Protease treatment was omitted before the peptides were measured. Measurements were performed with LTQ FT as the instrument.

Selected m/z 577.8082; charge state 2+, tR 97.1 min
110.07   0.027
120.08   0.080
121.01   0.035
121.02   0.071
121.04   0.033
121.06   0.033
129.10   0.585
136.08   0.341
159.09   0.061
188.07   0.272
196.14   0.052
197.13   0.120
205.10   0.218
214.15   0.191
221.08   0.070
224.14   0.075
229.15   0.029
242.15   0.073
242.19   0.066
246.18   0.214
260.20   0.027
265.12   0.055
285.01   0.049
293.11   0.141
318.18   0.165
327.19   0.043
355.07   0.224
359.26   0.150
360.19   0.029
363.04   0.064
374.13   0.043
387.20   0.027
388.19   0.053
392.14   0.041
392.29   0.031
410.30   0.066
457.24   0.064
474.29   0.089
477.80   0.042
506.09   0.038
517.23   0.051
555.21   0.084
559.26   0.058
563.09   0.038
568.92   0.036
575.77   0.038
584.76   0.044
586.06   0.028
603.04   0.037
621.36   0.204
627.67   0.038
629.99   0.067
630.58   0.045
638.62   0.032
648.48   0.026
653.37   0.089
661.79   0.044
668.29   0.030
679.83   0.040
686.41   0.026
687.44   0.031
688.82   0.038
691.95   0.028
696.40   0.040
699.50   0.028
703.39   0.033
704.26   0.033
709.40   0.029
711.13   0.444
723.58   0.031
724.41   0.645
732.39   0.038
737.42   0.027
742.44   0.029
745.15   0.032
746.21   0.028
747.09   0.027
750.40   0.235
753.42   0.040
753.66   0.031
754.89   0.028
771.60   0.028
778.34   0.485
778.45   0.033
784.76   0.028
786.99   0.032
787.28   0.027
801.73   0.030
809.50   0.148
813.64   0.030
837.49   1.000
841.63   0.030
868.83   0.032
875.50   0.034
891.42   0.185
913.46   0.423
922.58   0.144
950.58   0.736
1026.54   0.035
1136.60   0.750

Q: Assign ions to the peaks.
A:
246.18 → y2 +KV
359.26 → y3 +I
474.29 → y4 +D
621.36 → y5 +F
750.40 → y6 +E
913.46 → y7 +Y
457.24 → y7^2+
1026.54 → y8 +L
242.15 → b2 +QL
229.15 → y2-NH3
732.39 → y6-H2O
224.14 → b2-H2O
387.20 → b3-H2O
388.19 → b3-NH3
517.23 → b4-NH3
778.34 → b6-H2O
891.42 → b7-H2O
214.15 → a2
374.13 → int(EFD-H2O)
392.14 → int(EFD)
555.21 → int(YEFD)
120.08 → immonium F
136.08 → immonium Y

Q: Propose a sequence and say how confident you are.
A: QLYEFDIKV, probability 99%

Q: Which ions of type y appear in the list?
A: y2, y3, y4, y5, y6, y7 and y8.

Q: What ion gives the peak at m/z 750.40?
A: Ion: y6. m/z: 750.40. Corresponds to the last 6 residues (EFDIKV), charge 1+.